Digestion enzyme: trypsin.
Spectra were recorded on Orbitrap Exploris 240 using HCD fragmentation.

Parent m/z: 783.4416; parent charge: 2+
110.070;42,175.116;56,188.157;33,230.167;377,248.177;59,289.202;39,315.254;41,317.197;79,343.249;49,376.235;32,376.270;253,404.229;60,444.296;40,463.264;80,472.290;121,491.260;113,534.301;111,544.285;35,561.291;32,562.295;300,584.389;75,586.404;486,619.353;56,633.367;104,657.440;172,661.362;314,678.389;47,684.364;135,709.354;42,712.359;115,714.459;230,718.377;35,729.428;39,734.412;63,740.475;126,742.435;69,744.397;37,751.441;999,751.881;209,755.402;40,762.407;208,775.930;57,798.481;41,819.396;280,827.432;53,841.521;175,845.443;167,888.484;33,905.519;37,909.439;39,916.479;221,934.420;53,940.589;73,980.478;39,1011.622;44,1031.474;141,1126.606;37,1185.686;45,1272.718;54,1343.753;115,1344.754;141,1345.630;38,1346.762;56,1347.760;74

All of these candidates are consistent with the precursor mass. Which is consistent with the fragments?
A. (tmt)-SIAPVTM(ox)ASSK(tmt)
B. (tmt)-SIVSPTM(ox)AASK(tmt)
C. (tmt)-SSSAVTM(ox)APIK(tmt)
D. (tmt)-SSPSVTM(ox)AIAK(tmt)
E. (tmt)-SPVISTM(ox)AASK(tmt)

The answer is C. The b and y ion matches total 3 for A, 2 for B, 12 for C, 3 for D and 2 for E.

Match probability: 99%
What each peak is: 230.17 cleaved tag | 289.20 a1 | 317.20 b1 | 376.24 a2 | 376.27 y1 | 404.23 b2 | 463.26 a3 | 491.26 b3 | 534.30 a4 | 544.29 b4-H2O | 562.30 b4 | 586.40 y3 | 633.37 a5 | 657.44 y4 | 661.36 b5 | 734.41 a6 | 740.48 y5-CH4SO | 744.40 b6-H2O | 751.44 precursor-CH4SO^2 | 762.41 b6 | 841.52 y6-CH4SO | 845.44 b7-CH4SO | 905.52 y6 | 909.44 b7 | 916.48 b8-CH4SO | 940.59 y7-CH4SO | 980.48 b8 | 1011.62 y8-CH4SO | 1126.61 b10-CH4SO | 1185.69 y10-CH4SO